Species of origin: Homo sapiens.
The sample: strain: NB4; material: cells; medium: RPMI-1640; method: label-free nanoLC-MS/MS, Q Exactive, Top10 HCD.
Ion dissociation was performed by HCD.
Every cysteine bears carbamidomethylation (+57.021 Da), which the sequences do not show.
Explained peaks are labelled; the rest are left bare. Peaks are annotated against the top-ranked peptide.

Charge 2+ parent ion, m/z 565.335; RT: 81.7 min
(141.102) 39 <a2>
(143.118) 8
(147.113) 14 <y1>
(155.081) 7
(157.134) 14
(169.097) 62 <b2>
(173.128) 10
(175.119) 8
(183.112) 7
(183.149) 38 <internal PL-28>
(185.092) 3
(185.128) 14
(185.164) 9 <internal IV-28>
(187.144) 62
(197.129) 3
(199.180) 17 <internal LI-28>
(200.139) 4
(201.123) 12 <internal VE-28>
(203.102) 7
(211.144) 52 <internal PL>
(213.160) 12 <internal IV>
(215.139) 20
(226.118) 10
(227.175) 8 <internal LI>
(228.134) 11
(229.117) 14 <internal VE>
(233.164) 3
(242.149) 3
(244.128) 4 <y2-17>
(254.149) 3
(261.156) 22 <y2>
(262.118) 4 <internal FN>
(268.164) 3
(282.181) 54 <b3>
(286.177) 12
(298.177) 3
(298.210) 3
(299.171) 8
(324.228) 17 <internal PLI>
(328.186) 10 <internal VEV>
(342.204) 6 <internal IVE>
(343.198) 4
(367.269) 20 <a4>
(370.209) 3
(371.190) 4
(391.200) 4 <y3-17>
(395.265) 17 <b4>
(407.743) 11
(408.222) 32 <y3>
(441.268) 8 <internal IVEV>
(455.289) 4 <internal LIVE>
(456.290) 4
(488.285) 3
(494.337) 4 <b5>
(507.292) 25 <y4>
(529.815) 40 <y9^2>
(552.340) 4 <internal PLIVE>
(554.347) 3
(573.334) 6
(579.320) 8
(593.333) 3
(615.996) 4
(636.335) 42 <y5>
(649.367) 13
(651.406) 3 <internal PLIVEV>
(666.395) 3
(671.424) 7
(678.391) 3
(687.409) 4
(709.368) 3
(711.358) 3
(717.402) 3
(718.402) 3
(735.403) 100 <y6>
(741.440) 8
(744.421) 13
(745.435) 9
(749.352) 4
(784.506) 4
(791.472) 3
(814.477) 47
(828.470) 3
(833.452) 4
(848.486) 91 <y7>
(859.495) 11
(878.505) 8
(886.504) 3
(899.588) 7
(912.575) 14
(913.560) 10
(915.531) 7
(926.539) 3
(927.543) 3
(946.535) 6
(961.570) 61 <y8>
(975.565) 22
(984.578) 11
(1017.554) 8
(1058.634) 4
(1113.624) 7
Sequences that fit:
1. APLIVEVFNK (confidence 0.99)
Modified residues: none | Elemental formula: C54H88N12O14 | Theoretical neutral mass: 1128.6543 Da | Intensity explained: 61% | Bond coverage: 9 of 9 | Measured neutral mass: 1128.655 Da | Order not shown by the fragments: none